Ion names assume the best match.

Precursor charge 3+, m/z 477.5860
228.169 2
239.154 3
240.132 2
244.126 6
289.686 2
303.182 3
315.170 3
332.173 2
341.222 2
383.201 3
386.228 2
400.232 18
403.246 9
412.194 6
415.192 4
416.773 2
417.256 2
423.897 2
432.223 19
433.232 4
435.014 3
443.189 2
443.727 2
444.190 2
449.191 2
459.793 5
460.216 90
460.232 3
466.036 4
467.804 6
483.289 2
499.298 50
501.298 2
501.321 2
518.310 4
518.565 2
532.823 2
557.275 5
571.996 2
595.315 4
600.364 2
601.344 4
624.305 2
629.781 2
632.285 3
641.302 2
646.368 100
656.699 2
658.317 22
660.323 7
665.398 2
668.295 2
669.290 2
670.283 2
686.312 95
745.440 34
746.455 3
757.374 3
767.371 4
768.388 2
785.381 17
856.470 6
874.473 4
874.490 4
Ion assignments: {"244.13": "y2", "400.23": "y3", "499.30": "y4", "646.37": "y5", "745.44": "y6", "874.47": "y7", "460.22": "b4", "557.28": "b5", "686.31": "b6", "785.38": "b7", "383.20": "y3-NH3", "315.17": "y5-NH3++", "856.47": "y7-H2O", "443.19": "b4-NH3", "668.30": "b6-H2O", "669.29": "b6-NH3", "767.37": "b7-H2O", "303.18": "a3", "432.22": "a4", "658.32": "a6", "403.25": "int(FVR)"}
Match: RSSEPEVFVRPQ
Probability correct: 99%
Chemical formula: C62H99N19O20 | Theoretical neutral mass: 1429.7314 Da | Mass error: +3.3 ppm | Bond coverage: 7 of 11 | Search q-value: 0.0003 | Protein match: Seminal vesicle secretory protein 4 (Svs4, P18419) | Taxon: Mus musculus | Observed mass: 1429.736 Da | Stretches of unproven order: R1-E4, P11-Q12

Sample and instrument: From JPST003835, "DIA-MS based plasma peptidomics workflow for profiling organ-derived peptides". Sample source (organism): Mus musculus. Conditions of this sample: material: muscle; extract: endogenous peptide extract. A protease was not used on the sample before the peptides were measured. Acquisition was done on timsTOF HT.